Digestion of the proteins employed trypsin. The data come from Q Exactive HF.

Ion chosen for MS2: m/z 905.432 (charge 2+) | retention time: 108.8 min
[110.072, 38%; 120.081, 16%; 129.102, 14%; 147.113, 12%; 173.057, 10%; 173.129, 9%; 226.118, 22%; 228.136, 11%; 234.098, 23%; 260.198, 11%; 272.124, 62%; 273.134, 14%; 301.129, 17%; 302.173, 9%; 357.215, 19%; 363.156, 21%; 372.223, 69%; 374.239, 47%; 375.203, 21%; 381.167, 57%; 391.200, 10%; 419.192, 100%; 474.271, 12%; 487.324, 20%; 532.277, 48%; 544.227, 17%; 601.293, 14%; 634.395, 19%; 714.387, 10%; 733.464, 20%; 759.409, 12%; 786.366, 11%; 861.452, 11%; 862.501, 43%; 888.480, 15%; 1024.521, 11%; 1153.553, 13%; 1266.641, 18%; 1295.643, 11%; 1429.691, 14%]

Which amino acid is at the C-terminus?
Lysine (K)

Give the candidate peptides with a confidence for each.
GWHYLEYFINDPQK (confident)

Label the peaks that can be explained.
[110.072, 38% immonium H; 120.081, 16% immonium F; 129.102, 14% y1-H2O; 147.113, 12% y1; 173.057, 10% ?; 173.129, 9% ?; 226.118, 22% ?; 228.136, 11% ?; 234.098, 23% ?; 260.198, 11% ?; 272.124, 62% ?; 273.134, 14% ?; 301.129, 17% ?; 302.173, 9% ?; 357.215, 19% ?; 363.156, 21% b3-H2O; 372.223, 69% y3; 374.239, 47% ?; 375.203, 21% internal FIN; 381.167, 57% b3; 391.200, 10% ?; 419.192, 100% ?; 474.271, 12% ?; 487.324, 20% ?; 532.277, 48% ?; 544.227, 17% b4; 601.293, 14% y5; 634.395, 19% ?; 714.387, 10% y6; 733.464, 20% ?; 759.409, 12% ?; 786.366, 11% b6; 861.452, 11% y7; 862.501, 43% ?; 888.480, 15% ?; 1024.521, 11% y8; 1153.553, 13% y9; 1266.641, 18% y10; 1295.643, 11% ?; 1429.691, 14% y11]

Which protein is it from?
Ubiquinol cytochrome c oxidoreductase (HCBAA847_0085, A0AAI8MKV5), residues 249 to 262 (not unique: other genes encoding it, 1).

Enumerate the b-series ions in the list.
b3, b4 and b6.